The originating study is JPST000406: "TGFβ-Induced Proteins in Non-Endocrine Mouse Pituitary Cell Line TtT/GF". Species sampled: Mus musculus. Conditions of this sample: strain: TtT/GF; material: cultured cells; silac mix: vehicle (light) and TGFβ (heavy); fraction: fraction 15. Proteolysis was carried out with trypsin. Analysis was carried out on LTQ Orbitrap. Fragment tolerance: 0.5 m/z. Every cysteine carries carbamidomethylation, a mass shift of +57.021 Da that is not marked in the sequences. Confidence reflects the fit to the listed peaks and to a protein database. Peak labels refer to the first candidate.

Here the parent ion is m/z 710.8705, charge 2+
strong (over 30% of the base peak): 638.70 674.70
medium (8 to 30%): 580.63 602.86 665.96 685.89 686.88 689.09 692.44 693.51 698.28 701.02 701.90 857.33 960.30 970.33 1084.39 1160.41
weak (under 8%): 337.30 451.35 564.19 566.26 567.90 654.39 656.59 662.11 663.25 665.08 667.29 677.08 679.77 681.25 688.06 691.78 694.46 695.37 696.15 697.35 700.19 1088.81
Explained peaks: y5 at 564.19, y8 at 960.30, y10 at 1160.41, y10^2 at 580.63, y11^2 at 654.39, b7 at 857.33, b8 at 970.33, b9 at 1084.39
ID: LFAECHVINPSK(+6.02) [99%]
Modifications: a heavy SILAC label on K12 | Theoretical neutral mass: 1419.7276 Da | Share of listed intensity explained: 17% | Bond coverage: 6 of 11 | Protein match: E3 ubiquitin-protein ligase ARIH1 (Arih1, Q9Z1K5) | Location: 155-166 | Measured neutral mass: 1419.726 Da | Order not fixed by the main ion series: A3-E4, C5-V7, P10-K12